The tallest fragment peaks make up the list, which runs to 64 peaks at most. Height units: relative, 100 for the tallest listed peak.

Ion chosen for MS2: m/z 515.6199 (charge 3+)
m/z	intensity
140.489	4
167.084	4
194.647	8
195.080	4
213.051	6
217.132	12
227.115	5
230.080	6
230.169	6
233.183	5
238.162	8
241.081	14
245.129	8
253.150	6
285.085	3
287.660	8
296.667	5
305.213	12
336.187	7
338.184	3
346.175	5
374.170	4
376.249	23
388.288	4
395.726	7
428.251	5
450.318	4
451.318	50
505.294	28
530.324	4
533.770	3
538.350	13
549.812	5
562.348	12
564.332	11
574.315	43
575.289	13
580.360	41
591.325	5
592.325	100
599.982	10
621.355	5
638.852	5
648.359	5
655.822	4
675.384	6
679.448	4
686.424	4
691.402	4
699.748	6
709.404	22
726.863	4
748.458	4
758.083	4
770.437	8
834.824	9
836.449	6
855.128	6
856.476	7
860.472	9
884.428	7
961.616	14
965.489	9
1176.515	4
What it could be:
* (tmtpro)-AESPFEEK(tmtpro), probability 99%
Precursor error: -0.0 ppm; Explained intensity: 58%; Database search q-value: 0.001; Protein: Microtubule-associated protein 1B (MAP1B, P46821); Taxon: Homo sapiens; Neutral mass: 1543.838 Da; Termini: one end was not made by the enzyme
Peak annotations:
217.132	int PF-CO
245.129	int PF
305.213	tag ion
374.170	int PFE
376.249	b1
451.318	y1
505.294	b2
562.348	y2-H2O
564.332	a3
574.315	b3-H2O
580.360	y2
592.325	b3
691.402	y3-H2O
709.404	y3
836.449	b5
856.476	y4
965.489	b6

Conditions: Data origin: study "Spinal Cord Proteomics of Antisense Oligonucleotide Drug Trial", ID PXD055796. Sample organism: Homo sapiens. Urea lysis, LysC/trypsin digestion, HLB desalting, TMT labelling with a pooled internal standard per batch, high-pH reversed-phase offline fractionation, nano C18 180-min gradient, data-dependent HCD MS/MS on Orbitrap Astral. Sample details: run type: fraction series; material: spinal cord tissue; extract: high-pH reversed-phase peptide fraction; fraction: 56. Proteins were proteolysed with trypsin. Acquisition: HCD on Orbitrap Astral.